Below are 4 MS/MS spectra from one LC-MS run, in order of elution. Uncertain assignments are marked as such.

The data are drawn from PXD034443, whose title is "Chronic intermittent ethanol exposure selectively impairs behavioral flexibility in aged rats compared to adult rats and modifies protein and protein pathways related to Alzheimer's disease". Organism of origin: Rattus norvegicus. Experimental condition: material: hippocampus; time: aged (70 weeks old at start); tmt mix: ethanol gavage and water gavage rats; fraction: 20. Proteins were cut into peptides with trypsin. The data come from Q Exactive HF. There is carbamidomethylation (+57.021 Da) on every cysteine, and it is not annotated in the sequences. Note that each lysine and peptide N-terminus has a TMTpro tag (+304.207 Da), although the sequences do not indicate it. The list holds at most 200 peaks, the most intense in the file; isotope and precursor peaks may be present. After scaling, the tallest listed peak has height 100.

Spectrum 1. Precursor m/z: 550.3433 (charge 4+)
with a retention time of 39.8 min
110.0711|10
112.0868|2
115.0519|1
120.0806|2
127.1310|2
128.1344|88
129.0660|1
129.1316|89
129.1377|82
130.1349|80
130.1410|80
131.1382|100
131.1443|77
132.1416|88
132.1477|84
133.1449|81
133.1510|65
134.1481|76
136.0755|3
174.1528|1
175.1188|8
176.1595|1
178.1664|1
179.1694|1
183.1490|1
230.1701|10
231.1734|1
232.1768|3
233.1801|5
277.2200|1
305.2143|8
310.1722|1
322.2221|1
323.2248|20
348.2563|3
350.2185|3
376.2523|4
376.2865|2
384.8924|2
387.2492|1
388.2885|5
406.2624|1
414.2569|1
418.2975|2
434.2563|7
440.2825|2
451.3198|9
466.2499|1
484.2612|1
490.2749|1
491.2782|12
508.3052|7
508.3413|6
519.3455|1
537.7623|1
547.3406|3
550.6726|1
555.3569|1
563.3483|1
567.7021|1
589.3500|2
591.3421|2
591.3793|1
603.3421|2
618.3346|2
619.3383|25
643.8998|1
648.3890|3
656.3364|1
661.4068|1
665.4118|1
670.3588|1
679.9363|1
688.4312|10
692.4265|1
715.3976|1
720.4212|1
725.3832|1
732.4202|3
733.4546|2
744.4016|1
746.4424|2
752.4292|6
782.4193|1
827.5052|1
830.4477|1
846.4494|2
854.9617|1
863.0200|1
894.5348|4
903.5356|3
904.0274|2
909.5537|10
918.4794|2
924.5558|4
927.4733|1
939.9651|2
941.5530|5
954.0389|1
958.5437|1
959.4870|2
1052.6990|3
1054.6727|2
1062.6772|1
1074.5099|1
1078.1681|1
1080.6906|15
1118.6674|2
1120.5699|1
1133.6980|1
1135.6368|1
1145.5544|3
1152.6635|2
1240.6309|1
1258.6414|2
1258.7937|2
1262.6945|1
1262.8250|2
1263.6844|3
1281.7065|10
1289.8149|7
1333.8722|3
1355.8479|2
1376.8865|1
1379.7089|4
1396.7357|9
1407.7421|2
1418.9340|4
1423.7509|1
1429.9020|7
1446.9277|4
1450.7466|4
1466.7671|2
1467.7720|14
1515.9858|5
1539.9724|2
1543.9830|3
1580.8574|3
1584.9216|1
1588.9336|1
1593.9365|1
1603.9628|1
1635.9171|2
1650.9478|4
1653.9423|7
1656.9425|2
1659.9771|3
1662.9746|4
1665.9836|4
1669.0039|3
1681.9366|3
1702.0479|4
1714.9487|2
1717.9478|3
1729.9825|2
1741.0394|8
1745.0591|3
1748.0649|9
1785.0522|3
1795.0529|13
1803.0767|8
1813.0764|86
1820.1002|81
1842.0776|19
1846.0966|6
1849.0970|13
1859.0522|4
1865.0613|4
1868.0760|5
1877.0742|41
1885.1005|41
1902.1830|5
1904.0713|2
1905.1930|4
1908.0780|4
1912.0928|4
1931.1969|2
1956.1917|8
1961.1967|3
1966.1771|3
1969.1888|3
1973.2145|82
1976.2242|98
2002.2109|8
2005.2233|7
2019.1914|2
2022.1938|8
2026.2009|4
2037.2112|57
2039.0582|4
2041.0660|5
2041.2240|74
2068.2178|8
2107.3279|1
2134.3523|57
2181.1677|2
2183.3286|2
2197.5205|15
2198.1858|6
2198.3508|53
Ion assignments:
451.3198  y1 +K
508.3413  y2 +G
752.4292  y4 +PM[Oxidation]
1118.6674  y7 +PLR
434.2563  b1 +E
547.3406  b2 +I
648.3890  b3 +T
1080.6906  b4 +K
1446.9277  b7 +PLR
1543.9830  b8 +P
591.3793  y3-CH4SO
688.4312  y4-CH4SO
1054.6727  y7-CH4SO
1062.6772  b4-H2O
1429.9020  b7-NH3
406.2624  a1
519.3455  a2
1052.6990  a4
1418.9340  a7
1515.9858  a8
733.4546  prec+++
2198.3508  prec
112.0868  imm(R-NH3)
305.2143  whole tag
127.1310  tag reporter
128.1344  tag reporter
129.1316  tag reporter
129.1377  tag reporter
130.1349  tag reporter
130.1410  tag reporter
131.1382  tag reporter
131.1443  tag reporter
132.1416  tag reporter
132.1477  tag reporter
133.1449  tag reporter
133.1510  tag reporter
134.1481  tag reporter
Best match: EITKPLRPM[Oxidation]GK
Certainty: 0.90
Elemental formula: C80[13C]21H175N19[15N]6O25S
Calculated mass: 2197.3438 Da
Error: +0.1 ppm
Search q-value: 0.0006

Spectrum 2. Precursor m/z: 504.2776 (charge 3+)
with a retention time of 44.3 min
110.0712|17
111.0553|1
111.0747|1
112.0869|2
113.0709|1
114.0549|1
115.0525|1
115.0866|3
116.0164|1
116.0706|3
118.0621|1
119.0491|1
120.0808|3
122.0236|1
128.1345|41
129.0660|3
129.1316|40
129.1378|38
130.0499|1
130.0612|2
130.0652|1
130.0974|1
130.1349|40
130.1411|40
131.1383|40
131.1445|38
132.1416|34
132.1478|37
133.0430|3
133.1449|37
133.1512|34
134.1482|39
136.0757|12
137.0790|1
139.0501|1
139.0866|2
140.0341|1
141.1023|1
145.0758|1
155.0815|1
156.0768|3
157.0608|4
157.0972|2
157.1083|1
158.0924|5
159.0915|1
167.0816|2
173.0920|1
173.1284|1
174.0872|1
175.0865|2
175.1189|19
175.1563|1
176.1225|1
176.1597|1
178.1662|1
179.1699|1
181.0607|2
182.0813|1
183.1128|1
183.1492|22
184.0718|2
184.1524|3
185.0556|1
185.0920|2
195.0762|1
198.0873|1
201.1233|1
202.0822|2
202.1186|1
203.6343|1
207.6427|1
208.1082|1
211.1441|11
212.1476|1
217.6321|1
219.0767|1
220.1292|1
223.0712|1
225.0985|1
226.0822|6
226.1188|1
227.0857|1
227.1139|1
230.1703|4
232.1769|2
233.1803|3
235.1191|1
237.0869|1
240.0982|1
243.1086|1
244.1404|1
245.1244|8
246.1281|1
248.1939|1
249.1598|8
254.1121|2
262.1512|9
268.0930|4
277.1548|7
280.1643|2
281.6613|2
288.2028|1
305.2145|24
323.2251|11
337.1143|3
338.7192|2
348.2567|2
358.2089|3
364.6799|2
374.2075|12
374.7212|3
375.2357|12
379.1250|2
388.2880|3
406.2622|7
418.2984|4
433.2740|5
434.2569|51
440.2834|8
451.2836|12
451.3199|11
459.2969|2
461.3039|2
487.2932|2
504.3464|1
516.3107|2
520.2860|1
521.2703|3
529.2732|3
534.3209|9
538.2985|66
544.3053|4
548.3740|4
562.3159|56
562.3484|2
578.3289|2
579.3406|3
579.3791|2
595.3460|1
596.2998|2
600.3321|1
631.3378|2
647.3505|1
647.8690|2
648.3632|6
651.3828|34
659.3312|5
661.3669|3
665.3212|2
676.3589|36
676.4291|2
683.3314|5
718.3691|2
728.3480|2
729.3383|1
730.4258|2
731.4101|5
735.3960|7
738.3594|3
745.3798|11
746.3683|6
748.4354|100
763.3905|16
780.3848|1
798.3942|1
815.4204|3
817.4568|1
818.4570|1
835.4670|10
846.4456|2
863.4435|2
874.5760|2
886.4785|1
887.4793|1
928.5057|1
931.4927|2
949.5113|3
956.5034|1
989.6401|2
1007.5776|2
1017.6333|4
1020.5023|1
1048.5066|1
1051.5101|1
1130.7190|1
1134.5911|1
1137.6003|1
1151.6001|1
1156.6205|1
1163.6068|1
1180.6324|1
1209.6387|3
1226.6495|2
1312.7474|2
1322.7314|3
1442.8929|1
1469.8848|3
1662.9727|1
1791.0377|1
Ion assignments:
175.1189  y1 +R
262.1512  y2 +S
375.2357  y3 +I
538.2985  y4 +Y
651.3828  y5 +I
748.4354  y6 +P
374.7212  y6++
835.4670  y7 +S
949.5113  y8 +N
434.2569  b1 +E
562.3159  b2 +Q
676.3589  b3 +N
763.3905  b4 +S
157.1083  y1-H2O
158.0924  y1-NH3
244.1404  y2-H2O
245.1244  y2-NH3
358.2089  y3-NH3
520.2860  y4-H2O
521.2703  y4-NH3
730.4258  y6-H2O
731.4101  y6-NH3
817.4568  y7-H2O
931.4927  y8-H2O
544.3053  b2-H2O
659.3312  b3-NH3
745.3798  b4-H2O
746.3683  b4-NH3
956.5034  b6-NH3
406.2622  a1
534.3209  a2
648.3632  a3
735.3960  a4
157.0972  int(SP-CO)
167.0816  int(SP-H2O)
173.1284  int(IS-CO)
174.0872  int(NS-CO)
183.1128  int(IS-H2O)
183.1492  int(PI-CO)
184.0718  int(NS-H2O)
185.0920  int(SP)
201.1233  int(IS)
202.0822  int(NS)
211.1441  int(PI)
243.1086  int(QN)
249.1598  int(IY-CO)
277.1548  int(IY)
374.2075  int(PIY)
487.2932  int(PIYI)
112.0869  imm(R-NH3)
136.0757  imm(Y)
305.2145  whole tag
128.1345  tag reporter
129.1316  tag reporter
129.1378  tag reporter
130.1349  tag reporter
130.1411  tag reporter
131.1383  tag reporter
131.1445  tag reporter
132.1416  tag reporter
132.1478  tag reporter
133.1449  tag reporter
133.1512  tag reporter
134.1482  tag reporter
137.0790  imm(Y) isotope
176.1225  y1 isotope
184.1524  int(PI-CO) isotope
212.1476  int(PI) isotope
246.1281  y2-NH3 isotope
818.4570  y7-H2O isotope
Best match: EQNSPIYISR
Certainty: 0.99
Elemental formula: C60[13C]7H108N16[15N]2O21
Calculated mass: 1509.8112 Da
Error: -0.1 ppm
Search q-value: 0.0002

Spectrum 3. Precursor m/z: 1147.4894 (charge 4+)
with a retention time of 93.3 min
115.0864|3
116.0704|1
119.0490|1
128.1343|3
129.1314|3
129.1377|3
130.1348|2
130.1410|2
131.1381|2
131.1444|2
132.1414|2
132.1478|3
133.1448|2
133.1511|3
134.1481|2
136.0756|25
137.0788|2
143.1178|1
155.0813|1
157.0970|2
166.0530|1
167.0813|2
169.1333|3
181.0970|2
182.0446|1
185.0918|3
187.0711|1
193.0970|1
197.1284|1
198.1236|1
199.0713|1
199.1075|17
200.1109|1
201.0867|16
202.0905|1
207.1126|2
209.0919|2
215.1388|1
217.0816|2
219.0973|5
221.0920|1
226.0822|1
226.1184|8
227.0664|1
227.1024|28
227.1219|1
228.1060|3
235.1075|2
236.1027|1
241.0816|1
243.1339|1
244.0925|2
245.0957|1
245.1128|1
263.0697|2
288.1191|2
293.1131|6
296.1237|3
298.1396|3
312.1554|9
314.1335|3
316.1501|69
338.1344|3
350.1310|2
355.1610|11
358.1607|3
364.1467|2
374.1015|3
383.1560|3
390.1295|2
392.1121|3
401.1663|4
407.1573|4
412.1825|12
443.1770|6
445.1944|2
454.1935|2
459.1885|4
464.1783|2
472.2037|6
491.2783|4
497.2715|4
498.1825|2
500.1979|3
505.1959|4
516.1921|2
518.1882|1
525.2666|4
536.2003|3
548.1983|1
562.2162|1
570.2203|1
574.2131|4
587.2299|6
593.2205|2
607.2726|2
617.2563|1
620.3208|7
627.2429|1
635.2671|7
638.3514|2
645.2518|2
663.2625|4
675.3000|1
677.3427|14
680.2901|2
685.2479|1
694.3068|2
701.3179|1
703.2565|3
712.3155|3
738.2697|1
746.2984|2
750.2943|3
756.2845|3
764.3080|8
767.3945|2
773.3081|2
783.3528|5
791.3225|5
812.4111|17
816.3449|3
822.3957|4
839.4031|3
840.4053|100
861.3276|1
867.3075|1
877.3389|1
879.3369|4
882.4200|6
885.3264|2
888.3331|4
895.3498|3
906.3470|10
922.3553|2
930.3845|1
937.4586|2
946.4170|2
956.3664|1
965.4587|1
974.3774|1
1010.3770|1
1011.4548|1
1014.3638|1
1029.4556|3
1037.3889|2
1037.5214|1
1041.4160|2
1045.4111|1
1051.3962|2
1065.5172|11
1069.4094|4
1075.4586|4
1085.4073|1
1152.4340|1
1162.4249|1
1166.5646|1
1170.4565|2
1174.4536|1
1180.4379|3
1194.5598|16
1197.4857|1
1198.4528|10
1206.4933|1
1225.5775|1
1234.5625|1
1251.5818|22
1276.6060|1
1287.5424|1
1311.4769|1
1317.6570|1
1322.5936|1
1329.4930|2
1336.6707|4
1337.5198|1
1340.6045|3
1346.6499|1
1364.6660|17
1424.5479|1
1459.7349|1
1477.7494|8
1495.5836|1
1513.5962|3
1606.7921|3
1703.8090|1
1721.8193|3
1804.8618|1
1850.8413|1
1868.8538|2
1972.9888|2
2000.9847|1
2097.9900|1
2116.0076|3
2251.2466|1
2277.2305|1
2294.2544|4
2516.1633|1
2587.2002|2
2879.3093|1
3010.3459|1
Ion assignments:
219.0973  y2 +EA
316.1501  y3 +P
445.1944  y4 +E
1513.5962  y13
491.2783  b2 +GE
620.3208  b3 +E
677.3427  b4 +G
840.4053  b5 +Y
937.4586  b6 +P
1065.5172  b7 +Q
1194.5598  b8 +E
1251.5818  b9 +G
1364.6660  b10 +I
1477.7494  b11 +L
1606.7921  b12 +E
1721.8193  b13 +D
1868.8538  b14 +M[Oxidation]
201.0867  y2-H2O
298.1396  y3-H2O
1495.5836  y13-H2O
822.3957  b5-H2O
1234.5625  b9-NH3
1346.6499  b10-H2O
1459.7349  b11-H2O
1703.8090  b13-H2O
1804.8618  b14-CH4SO
1850.8413  b14-H2O
2000.9847  b16-CH4SO
2116.0076  b17-CH4SO
2516.1633  b21-CH4SO
2587.2002  b22-CH4SO
2879.3093  b24-CH4SO
3010.3459  b25-CH4SO
812.4111  a5
1037.5214  a7
1166.5646  a8
1336.6707  a10
157.0970  int(PS-CO)
167.0813  int(PS-H2O)
169.1333  int(PV-CO)
185.0918  int(PS)
187.0711  int(EG)
193.0970  int(GY-CO)
197.1284  int(PV)
198.1236  int(PQ-CO)
199.0713  int(SE-H2O)
199.1075  int(EP-CO)
207.1126  int(AY-CO)
209.0919  int(EP-H2O)
215.1388  int(LE-CO)
217.0816  int(SE)
221.0920  int(GY)
226.1184  int(PQ)
227.1024  int(EP)
235.1075  int(AY)
243.1339  int(LE)
244.0925  int(QD)
245.0957  int(M[Oxidation]P)
263.0697  int(DM[Oxidation])
288.1191  int(SEA)
293.1131  int(YE)
296.1237  int(PSE-H2O)
312.1554  int(PVD)
314.1335  int(PSE)
355.1610  int(PQE)
358.1607  int(LED)
374.1015  int(EDM[Oxidation]-H2O)
392.1121  int(EDM[Oxidation])
401.1663  int(PSSE)
407.1573  int(YQD)
412.1825  int(PQEG)
443.1770  int(PSEE)
459.1885  int(DM[Oxidation]PV)
464.1783  int(GYQD)
472.2037  int(PSSEA)
500.1979  int(PSEEG)
505.1959  int(LEDM[Oxidation])
525.2666  int(PQEGI)
536.2003  int(QDYE)
570.2203  int(YQDY)
635.2671  int(PSSEAY)
638.3514  int(PQEGIL)
663.2625  int(PSEEGY)
136.0756  imm(Y)
128.1343  tag reporter
129.1314  tag reporter
129.1377  tag reporter
130.1348  tag reporter
130.1410  tag reporter
131.1381  tag reporter
131.1444  tag reporter
132.1414  tag reporter
132.1478  tag reporter
133.1448  tag reporter
133.1511  tag reporter
134.1481  tag reporter
137.0788  imm(Y) isotope
200.1109  int(EP-CO) isotope
202.0905  y2-H2O isotope
227.1219  int(PQ) isotope
228.1060  int(EP) isotope
Best match: GEEGYPQEGILEDM[Oxidation]PVDPSSEAYEMPSEEGYQDYEPEA
Certainty: 0.80
Could also be: GEEGYPQEGILEDMPVDPSSEAYEM[Oxidation]PSEEGYQDYEPEA 0.05
Positional isomers that this scan does not fully resolve.

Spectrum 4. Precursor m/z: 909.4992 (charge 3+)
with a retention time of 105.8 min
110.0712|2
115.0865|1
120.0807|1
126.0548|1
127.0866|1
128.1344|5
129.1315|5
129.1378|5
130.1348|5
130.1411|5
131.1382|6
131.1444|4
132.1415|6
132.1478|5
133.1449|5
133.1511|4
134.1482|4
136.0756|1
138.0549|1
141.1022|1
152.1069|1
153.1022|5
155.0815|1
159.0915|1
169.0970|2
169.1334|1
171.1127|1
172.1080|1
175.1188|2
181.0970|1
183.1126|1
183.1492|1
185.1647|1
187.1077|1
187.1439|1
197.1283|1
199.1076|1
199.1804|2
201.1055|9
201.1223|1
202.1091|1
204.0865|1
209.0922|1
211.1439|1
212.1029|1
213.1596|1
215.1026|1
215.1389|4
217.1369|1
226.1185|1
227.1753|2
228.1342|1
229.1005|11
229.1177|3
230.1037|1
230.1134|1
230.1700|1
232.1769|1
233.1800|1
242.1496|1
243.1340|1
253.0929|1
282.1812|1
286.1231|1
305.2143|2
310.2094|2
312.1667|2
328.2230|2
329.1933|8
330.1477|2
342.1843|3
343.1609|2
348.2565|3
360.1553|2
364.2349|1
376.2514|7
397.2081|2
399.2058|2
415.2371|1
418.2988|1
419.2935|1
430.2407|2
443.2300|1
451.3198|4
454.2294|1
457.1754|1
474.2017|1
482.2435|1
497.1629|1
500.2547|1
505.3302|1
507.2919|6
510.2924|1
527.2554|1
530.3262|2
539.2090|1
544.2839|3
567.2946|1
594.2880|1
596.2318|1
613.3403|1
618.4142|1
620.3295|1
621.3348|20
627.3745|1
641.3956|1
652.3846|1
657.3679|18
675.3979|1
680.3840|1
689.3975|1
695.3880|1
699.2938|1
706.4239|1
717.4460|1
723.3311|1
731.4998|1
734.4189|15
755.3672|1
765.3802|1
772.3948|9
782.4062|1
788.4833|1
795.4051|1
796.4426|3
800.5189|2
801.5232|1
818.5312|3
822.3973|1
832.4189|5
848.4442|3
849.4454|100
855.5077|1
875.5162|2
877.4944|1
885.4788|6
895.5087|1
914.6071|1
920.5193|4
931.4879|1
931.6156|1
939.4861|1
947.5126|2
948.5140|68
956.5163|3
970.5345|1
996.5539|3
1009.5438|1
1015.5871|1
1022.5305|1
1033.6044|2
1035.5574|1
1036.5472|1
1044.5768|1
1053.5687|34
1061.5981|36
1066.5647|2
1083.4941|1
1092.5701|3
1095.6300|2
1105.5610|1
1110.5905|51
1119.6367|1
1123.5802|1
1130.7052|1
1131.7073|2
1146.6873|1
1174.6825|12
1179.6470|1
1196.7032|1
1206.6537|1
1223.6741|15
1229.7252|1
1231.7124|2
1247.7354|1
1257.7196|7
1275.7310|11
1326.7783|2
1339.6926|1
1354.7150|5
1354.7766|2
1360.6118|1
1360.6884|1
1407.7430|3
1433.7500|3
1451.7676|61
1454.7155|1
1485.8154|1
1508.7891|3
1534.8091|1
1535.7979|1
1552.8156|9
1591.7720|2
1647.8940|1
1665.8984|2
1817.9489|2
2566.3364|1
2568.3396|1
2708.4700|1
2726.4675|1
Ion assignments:
175.1188  y1 +R
329.1933  y3 +PG
430.2407  y4 +T
544.2839  y5 +N
657.3679  y6 +L
772.3948  y7 +D
885.4788  y8 +L
956.5163  y9 +A
1053.5687  y10 +P
1110.5905  y11 +G
1223.6741  y12 +L
1354.7150  y13 +M
1451.7676  y14 +P
1552.8156  y15 +T
1665.8984  y16 +L
376.2514  b1 +A
507.2919  b2 +M
621.3348  b3 +N
734.4189  b4 +L
849.4454  b5 +D
948.5140  b6 +V
1061.5981  b7 +L
1174.6825  b8 +L
1275.7310  b9 +T
312.1667  y3-NH3
527.2554  y5-NH3
755.3672  y7-NH3
939.4861  y9-NH3
1035.5574  y10-H2O
1036.5472  y10-NH3
1092.5701  y11-H2O
1206.6537  y12-NH3
1433.7500  y14-H2O
1534.8091  y15-H2O
1647.8940  y16-H2O
832.4189  b5-NH3
931.4879  b6-NH3
1044.5768  b7-NH3
1257.7196  b9-H2O
1354.7766  b10-H2O
1485.8154  b11-H2O
348.2565  a1
706.4239  a4
920.5193  a6
1033.6044  a7
1146.6873  a8
1247.7354  a9
127.0866  int(GP-CO)
141.1022  int(PA-CO)
155.0815  int(GP)
169.0970  int(PA)
171.1127  int(LG)
181.0970  int(TP-H2O)
185.1647  int(VL-CO)
187.1077  int(DV-CO)
187.1439  int(LT-CO)
197.1283  int(LT-H2O)
199.1076  int(TP)
199.1804  int(LL-CO)
201.1055  int(PM-CO)
201.1223  int(LD-CO)
213.1596  int(VL)
215.1026  int(DV)
215.1389  int(LT)
226.1185  int(GPA)
227.1753  int(LL)
228.1342  int(NL)
229.1005  int(PM)
229.1177  int(LD)
282.1812  int(PAL)
328.2230  int(LLT)
330.1477  int(TPM)
342.1843  int(PML)
343.1609  int(NLD)
397.2081  int(PALD)
399.2058  int(PMLG)
443.2300  int(LTPM)
474.2017  int(MNLD)
510.2924  int(PALDL)
567.2946  int(PMLGPA)
305.2143  whole tag
128.1344  tag reporter
129.1315  tag reporter
129.1378  tag reporter
130.1348  tag reporter
130.1411  tag reporter
131.1382  tag reporter
131.1444  tag reporter
132.1415  tag reporter
132.1478  tag reporter
133.1449  tag reporter
133.1511  tag reporter
134.1482  tag reporter
202.1091  int(PM-CO) isotope
230.1037  int(PM) isotope
Best match: AMNLDVLLTPMLGPALDLNTPGR
Certainty: 0.99
Elemental formula: C114[13C]7H205N29[15N]2O35S2
Calculated mass: 2725.4831 Da
Error: -2.7 ppm
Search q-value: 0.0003